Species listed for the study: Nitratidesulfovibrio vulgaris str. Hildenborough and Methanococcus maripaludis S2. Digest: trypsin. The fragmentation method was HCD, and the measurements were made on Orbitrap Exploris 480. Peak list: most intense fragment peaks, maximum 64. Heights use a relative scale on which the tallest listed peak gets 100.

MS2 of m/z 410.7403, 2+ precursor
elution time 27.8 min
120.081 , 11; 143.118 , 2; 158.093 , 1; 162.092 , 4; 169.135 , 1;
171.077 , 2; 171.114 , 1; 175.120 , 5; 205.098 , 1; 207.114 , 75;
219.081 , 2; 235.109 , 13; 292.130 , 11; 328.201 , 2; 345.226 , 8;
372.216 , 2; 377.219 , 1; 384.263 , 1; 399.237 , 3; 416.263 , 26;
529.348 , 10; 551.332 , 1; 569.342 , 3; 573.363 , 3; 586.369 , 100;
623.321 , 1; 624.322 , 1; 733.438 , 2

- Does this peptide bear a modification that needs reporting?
  None to report.

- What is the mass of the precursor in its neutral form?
  That works out to 819.466 Da: (m/z − 1.00728) × 2.

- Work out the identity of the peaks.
  175.120 y1
345.226 y3
416.263 y4
529.348 y5
586.369 y6
733.438 y7
235.109 b2
292.130 b3
158.093 y1-NH3
328.201 y3-NH3
399.237 y4-NH3
569.342 y6-NH3
207.114 a2
143.118 int. GL-CO
171.114 int. GL
205.098 int. FG
120.081 immonium F

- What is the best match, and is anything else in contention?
  1) SFGLAGLR [0.99]